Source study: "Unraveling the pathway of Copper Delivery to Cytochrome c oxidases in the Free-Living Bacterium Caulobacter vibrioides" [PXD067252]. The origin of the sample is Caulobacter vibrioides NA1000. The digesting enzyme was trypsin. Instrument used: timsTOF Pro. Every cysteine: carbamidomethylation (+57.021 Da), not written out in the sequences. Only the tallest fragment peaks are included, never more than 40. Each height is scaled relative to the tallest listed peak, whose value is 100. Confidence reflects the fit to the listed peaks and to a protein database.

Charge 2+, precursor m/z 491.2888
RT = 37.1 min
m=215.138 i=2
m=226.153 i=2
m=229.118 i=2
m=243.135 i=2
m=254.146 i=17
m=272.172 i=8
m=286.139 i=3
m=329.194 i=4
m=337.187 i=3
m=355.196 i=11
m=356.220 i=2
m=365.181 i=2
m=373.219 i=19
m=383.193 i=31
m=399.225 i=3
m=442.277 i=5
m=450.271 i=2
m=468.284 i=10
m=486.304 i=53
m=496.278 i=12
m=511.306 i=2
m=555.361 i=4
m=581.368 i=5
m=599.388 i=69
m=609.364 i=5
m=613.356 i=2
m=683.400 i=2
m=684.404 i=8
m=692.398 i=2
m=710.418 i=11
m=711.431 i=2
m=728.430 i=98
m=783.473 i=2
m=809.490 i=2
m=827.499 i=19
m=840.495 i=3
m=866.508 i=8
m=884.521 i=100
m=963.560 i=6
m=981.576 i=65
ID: PGVEILTPR, probability 0.99
Elemental formula: C44H76N12O13
Theoretical neutral mass: 980.5655 Da
Bonds covered: 7 of 8
Source protein: Probable glycine dehydrogenase (decarboxylating) subunit 1 (gcvPA, B8H4V4)
Observed mass: 980.563 Da
Order not fixed by the main ion series: P8-R9
Peak labels: {"y2": 272.172, "y3": 373.219, "y4": 486.304, "y5": 599.388, "y6": 728.430, "y7": 827.499, "y8": 884.521, "b4": 383.193, "b5": 496.278, "b6": 609.364, "y7-H2O": 809.490, "y8-H2O": 866.508, "b4-H2O": 365.181, "b7-H2O": 692.398, "a3": 226.153, "a4": 355.196, "a5": 468.284, "a6": 581.368, "precursor": 981.576, "internal-LT": 215.138, "internal-VE": 229.118, "internal-EI": 243.135, "internal-GVE": 286.139, "internal-EIL": 356.220, "internal-GVEI": 399.225}